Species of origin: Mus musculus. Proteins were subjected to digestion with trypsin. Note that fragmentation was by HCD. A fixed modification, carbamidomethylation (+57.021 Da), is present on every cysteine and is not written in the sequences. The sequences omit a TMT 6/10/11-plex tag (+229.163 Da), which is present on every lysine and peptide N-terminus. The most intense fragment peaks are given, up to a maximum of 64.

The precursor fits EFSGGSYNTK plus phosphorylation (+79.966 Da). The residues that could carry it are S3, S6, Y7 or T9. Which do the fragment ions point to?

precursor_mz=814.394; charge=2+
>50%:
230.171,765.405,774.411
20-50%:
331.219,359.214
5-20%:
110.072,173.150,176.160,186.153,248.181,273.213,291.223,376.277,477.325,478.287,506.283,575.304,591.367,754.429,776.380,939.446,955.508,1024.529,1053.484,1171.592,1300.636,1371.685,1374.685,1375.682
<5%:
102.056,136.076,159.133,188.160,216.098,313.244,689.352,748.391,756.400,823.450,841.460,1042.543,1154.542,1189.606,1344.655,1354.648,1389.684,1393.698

Putting the modification on S3 matches y5 at 841.460 and y7 at 955.508; putting it on S6 does not. The ion evidence from y4 at 754.429, y5 at 841.460 and y7 at 955.508 matches a modified S3 and not a modification on Y7. Judged by y2 at 477.325, y3 at 591.367 and y7 at 955.508, the fit is to S3 and not to T9. The modification is on S3: EFS[Phospho]GGSYNTK.

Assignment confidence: 99%
What each peak is: y1 at 376.277 | y2 at 477.325 | y3 at 591.367 | y4 at 754.429 | y5 at 841.460 | y7 at 955.508 | b1 at 359.214 | b2 at 506.283 | y5-H2O at 823.450 | y8-H3PO4 at 1024.529 | y9-H3PO4 at 1171.592 | b3-H3PO4 at 575.304 | b5-H3PO4 at 689.352 | b6-H3PO4 at 776.380 | b7-H3PO4 at 939.446 | b8-H3PO4 at 1053.484 | b9-H3PO4 at 1154.542 | a1 at 331.219 | a2 at 478.287 | prec-H3PO4++ at 765.405 | int NT at 216.098 | immonium E at 102.056 | immonium Y at 136.076 | whole tag at 230.171